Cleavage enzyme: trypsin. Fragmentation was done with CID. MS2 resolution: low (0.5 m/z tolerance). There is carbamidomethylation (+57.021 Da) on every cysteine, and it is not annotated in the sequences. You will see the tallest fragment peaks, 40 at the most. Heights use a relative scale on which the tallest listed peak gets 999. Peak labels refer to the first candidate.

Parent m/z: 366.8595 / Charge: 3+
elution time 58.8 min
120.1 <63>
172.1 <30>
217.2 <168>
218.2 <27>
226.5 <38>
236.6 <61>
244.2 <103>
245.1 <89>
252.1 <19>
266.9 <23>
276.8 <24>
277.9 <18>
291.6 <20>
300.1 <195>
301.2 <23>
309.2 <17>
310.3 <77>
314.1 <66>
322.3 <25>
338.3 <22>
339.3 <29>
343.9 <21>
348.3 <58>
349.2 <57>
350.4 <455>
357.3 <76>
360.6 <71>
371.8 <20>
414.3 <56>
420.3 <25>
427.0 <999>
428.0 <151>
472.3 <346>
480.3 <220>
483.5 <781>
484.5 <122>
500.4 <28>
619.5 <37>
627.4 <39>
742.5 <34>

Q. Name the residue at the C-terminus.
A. That is lysine (K).

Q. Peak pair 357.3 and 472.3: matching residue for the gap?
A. They sit 115.0 apart, and that matches aspartate (D) (residue mass 115.0).

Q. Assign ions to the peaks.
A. 472.3 (y4); 480.3 (b4); 300.1 (b3-NH3); 244.2 (y2); 310.3 (y5++); 357.3 (y3); 314.1 (b5++); 120.1 (immonium F); 236.6 (y4++); 627.4 (b5); 619.5 (y5); 742.5 (b6); 339.3 (y3-H2O); 420.3 (y7++)

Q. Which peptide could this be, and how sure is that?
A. KMGYFDIPK [high, 99%]